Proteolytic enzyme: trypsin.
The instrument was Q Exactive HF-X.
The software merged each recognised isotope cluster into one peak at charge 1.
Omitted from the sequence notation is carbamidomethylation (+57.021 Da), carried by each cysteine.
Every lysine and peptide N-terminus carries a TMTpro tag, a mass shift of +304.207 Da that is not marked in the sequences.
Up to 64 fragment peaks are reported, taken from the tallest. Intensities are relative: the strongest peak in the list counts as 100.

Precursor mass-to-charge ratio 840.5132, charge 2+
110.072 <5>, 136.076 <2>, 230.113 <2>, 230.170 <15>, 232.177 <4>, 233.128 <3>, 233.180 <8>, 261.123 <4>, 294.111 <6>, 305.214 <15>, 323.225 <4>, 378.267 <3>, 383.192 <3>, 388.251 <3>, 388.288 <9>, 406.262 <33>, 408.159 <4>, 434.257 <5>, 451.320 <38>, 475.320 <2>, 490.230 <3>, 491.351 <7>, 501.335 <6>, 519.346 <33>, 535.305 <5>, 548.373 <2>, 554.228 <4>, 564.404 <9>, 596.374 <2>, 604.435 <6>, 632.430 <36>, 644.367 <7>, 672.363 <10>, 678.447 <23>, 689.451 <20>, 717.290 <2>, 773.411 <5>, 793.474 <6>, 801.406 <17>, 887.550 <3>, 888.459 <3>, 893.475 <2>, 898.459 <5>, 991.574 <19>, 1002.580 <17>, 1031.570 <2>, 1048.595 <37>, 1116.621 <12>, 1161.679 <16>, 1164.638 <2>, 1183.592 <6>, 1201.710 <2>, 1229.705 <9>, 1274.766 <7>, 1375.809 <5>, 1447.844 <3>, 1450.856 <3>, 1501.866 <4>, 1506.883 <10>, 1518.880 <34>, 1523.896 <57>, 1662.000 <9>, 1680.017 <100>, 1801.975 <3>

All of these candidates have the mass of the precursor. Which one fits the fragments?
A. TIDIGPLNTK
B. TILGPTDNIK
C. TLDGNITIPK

Answer: B
Match counts for b and y ions: 6 for A, 16 for B and 7 for C.

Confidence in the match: secure
Peak identities:
1680.017: p
451.320: y1
1048.595: y7
632.430: b3
406.262: b1
519.346: b2
678.447: y3
689.451: b4
991.574: y6
1002.580: b7
1161.679: y8
305.214: whole tag
1116.621: b8
564.404: y2
1229.705: b9
1274.766: y9
491.351: a2
501.335: b2-H2O
604.435: a3
793.474: y4
887.550: b6
378.267: a1
1201.710: a9
1031.570: y7-NH3